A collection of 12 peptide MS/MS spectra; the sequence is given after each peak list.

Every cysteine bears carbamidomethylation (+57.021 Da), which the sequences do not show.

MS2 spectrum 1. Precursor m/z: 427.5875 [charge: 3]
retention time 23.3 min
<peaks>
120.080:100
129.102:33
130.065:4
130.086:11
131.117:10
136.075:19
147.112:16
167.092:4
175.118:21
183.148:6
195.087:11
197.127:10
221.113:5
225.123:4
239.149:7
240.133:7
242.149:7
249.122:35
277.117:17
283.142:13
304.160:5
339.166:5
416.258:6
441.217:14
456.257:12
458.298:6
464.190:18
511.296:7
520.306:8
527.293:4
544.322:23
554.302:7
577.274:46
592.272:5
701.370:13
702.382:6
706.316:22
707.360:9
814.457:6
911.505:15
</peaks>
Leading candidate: LQKPLFIHER (99%)
Fragment assignments: 120.080 -> Imm-F, 175.118 -> y_1, 221.113 -> y_3++, 225.123 -> b_2-NH3, 242.149 -> b_2, 304.160 -> y_2, 441.217 -> y_3, 456.257 -> y_7++, 511.296 -> y_8-H2O++, 520.306 -> y_8++, 554.302 -> y_4, 701.370 -> y_5, 814.457 -> y_6, 911.505 -> y_7

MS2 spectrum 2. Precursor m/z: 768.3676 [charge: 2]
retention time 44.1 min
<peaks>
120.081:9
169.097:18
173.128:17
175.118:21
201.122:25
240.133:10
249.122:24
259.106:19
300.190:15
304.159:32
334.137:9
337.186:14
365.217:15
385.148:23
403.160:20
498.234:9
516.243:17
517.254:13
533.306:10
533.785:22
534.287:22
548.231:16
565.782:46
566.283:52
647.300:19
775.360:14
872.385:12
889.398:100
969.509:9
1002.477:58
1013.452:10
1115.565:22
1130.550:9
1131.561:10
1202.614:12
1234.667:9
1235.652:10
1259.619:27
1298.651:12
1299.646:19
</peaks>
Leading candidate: EFGSLINQVEDER (99%)
Fragment assignments: 120.081 -> Imm-F, 173.128 -> internal SL-CO, 175.118 -> y_1, 201.122 -> internal SL, 249.122 -> a_2, 259.106 -> b_2-H2O, 304.159 -> y_2, 334.137 -> b_3, 403.160 -> b_4-H2O, 516.243 -> b_5-H2O, 548.231 -> y_4, 647.300 -> y_5, 775.360 -> y_6, 872.385 -> y_7-NH3, 889.398 -> y_7, 1002.477 -> y_8, 1115.565 -> y_9, 1202.614 -> y_10, 1259.619 -> y_11

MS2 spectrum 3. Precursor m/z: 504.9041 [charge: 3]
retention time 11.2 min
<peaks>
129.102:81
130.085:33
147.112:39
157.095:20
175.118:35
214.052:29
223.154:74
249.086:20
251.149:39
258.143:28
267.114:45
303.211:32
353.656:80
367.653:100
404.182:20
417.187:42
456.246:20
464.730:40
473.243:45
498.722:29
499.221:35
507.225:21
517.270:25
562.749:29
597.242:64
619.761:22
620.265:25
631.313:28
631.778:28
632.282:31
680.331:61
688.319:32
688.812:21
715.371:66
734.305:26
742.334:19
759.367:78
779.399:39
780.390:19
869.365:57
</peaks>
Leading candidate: HIDCAHVYQNQK (99%)
Fragment assignments: 129.102 -> y_1-H2O, 130.085 -> y_1-NH3, 147.112 -> y_1, 223.154 -> a_2, 251.149 -> b_2, 258.143 -> y_2-NH3, 367.653 -> b_6++, 417.187 -> b_7++, 498.722 -> b_8++, 499.221 -> p-NH3+++, 517.270 -> y_4, 562.749 -> b_9++, 597.242 -> b_5, 619.761 -> b_10++, 620.265 -> b_10++ iso1, 631.778 -> y_10++, 632.282 -> y_10++ iso1, 680.331 -> y_5, 688.319 -> y_11++, 734.305 -> b_6, 779.399 -> y_6

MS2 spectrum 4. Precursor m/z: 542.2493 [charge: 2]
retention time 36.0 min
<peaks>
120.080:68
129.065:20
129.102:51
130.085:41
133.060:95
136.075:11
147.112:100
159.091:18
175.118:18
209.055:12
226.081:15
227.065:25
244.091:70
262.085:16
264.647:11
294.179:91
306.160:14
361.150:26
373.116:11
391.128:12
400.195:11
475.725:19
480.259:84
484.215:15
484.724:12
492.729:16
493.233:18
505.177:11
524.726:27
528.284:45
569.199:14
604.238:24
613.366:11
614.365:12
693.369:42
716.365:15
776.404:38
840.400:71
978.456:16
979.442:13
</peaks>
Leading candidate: DQM[+15.9949]NVWFK (99%)
Fragment assignments: 120.080 -> Imm-F, 129.102 -> y_1-H2O, 130.085 -> y_1-NH3, 147.112 -> y_1, 159.091 -> Imm-W, 226.081 -> b_2-H2O, 227.065 -> b_2-NH3, 244.091 -> b_2, 262.085 -> internal M[+15.9949]N, 294.179 -> y_2, 361.150 -> internal M[+15.9949]NV, 373.116 -> b_3-H2O, 391.128 -> b_3, 400.195 -> internal NVW, 480.259 -> y_3, 505.177 -> b_4, 604.238 -> b_5, 693.369 -> y_5, 776.404 -> y_6-CH4SO, 840.400 -> y_6

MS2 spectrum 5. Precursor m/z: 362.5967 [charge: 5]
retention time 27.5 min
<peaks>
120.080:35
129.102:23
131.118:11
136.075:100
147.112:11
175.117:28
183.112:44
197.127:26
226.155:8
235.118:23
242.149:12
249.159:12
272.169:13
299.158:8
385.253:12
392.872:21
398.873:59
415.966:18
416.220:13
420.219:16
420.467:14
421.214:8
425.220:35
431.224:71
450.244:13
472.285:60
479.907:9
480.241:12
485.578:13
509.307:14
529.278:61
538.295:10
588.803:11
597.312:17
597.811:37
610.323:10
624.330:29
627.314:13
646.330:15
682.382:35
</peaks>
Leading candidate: LQLYPHTYRPHLDR (90%)
Fragment assignments: 136.075 -> Imm-Y, 175.117 -> y_1, 235.118 -> internal PH, 242.149 -> b_2, 398.873 -> y_9+++, 421.214 -> internal TYR, 431.224 -> y_10+++, 485.578 -> y_11+++, 529.278 -> y_8++, 588.803 -> y_9-H2O++, 597.811 -> y_9++, 646.330 -> y_10++

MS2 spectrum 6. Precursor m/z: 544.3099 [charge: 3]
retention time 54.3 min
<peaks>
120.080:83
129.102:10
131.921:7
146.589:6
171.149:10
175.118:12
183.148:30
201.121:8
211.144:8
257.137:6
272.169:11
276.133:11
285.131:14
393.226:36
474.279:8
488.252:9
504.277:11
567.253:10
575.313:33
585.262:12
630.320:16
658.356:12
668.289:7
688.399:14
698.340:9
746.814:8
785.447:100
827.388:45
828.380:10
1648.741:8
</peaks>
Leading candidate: FQVATTVVPIAESLR (90%)
Fragment assignments: 120.080 -> Imm-F, 175.118 -> y_1, 183.148 -> internal PI-CO, 201.121 -> internal TV, 211.144 -> internal PI, 276.133 -> b_2, 393.226 -> y_7++, 504.277 -> y_4, 575.313 -> y_5, 630.320 -> b_6-H2O, 688.399 -> y_6, 785.447 -> y_7

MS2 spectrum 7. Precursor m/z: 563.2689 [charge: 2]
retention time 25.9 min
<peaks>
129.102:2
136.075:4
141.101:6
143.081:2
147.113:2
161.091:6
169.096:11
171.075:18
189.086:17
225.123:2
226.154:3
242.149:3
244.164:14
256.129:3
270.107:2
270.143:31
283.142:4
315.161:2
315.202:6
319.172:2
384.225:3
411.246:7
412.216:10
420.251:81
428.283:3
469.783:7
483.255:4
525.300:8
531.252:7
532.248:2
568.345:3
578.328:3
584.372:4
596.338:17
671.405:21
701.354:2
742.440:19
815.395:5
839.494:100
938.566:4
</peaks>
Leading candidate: YFNAVPDGSR (90%)
Fragment assignments: 136.075 -> Imm-Y, 283.142 -> a_2, 319.172 -> y_3, 531.252 -> y_5, 701.354 -> y_7, 815.395 -> y_8

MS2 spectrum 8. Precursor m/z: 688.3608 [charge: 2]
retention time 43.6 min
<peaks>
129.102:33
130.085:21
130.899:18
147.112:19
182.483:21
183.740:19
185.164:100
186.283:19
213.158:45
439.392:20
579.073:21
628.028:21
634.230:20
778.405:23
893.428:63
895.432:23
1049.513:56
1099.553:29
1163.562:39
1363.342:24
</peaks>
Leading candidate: VLNGVDLEM[+15.9949]ELK (90%)
Fragment assignments: 129.102 -> y_1-H2O, 130.085 -> y_1-NH3, 147.112 -> y_1, 185.164 -> a_2, 213.158 -> b_2, 778.405 -> y_6, 893.428 -> y_7, 1049.513 -> y_9, 1099.553 -> y_10-CH4SO, 1163.562 -> y_10

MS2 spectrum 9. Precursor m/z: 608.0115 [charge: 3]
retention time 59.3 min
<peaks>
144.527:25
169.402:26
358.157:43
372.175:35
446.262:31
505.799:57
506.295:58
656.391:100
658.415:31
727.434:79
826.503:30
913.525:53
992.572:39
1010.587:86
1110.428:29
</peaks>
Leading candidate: ELLEEVVPSVAPIDLAK (90%)
Fragment assignments: 358.157 -> internal EEV, 372.175 -> internal LEE, 446.262 -> y_4, 505.799 -> y_10++, 656.391 -> y_6, 727.434 -> y_7, 826.503 -> y_8, 913.525 -> y_9, 992.572 -> y_10-H2O, 1010.587 -> y_10

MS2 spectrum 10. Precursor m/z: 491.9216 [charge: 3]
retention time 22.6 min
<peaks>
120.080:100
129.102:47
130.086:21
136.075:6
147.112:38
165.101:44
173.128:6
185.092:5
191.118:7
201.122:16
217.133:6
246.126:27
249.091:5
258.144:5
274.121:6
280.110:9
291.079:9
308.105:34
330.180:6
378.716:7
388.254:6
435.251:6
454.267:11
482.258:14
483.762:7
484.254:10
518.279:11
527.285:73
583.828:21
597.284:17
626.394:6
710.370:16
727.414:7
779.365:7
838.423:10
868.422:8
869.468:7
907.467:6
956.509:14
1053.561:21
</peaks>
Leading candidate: FCLPSNEHTLKK (99%)
Fragment assignments: 120.080 -> Imm-F, 129.102 -> y_1-H2O, 130.086 -> y_1-NH3, 147.112 -> y_1, 185.092 -> internal PS, 246.126 -> internal CL-CO, 274.121 -> internal CL, 280.110 -> a_2, 308.105 -> b_2, 518.279 -> y_9-H2O++, 527.285 -> y_9++, 583.828 -> y_10++, 626.394 -> y_5, 869.468 -> y_7, 956.509 -> y_8, 1053.561 -> y_9

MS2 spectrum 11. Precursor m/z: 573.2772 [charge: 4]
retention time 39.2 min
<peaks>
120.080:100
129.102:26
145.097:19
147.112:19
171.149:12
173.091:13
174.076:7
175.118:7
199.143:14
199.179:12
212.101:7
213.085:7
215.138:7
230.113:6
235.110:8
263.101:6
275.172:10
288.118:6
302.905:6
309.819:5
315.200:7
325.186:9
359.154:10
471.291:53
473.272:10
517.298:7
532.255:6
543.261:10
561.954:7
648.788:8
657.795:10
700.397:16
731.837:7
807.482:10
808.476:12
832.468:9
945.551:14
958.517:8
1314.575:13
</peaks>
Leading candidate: KTTKEDDFFDSFETQPVQK (90%)
Fragment assignments: 120.080 -> Imm-F, 129.102 -> y_1-H2O, 147.112 -> y_1, 212.101 -> internal TQ-H2O, 230.113 -> internal TQ, 263.101 -> internal DF, 275.172 -> y_2, 325.186 -> internal QPV, 359.154 -> internal ETQ, 471.291 -> y_4, 648.788 -> b_11-H2O++, 657.795 -> b_11++, 700.397 -> y_6, 1314.575 -> b_11

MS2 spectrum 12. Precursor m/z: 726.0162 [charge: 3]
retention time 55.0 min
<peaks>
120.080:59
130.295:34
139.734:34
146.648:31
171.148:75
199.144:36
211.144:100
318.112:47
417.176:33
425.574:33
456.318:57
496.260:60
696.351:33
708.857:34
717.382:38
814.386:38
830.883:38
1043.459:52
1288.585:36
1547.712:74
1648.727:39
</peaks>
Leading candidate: VVDAMLPYMINDFGNPHSR (90%)
Fragment assignments: 120.080 -> Imm-F, 171.148 -> a_2, 199.144 -> b_2, 211.144 -> internal LP, 318.112 -> internal DAM, 417.176 -> internal VDAM, 496.260 -> y_4, 814.386 -> y_7, 830.883 -> y_14++, 1043.459 -> y_9, 1547.712 -> y_13

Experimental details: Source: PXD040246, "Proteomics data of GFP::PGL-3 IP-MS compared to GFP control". Biological source: Caenorhabditis elegans. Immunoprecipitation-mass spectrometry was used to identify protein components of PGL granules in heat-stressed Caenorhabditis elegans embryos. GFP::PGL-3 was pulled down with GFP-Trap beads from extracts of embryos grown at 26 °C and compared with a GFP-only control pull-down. The sample: material: embryos; treatment: heat stress (26 °C); extract: GFP-Trap immunoprecipitation. Enzyme: trypsin. Instrument: Orbitrap Exploris 480 (fragmentation by HCD).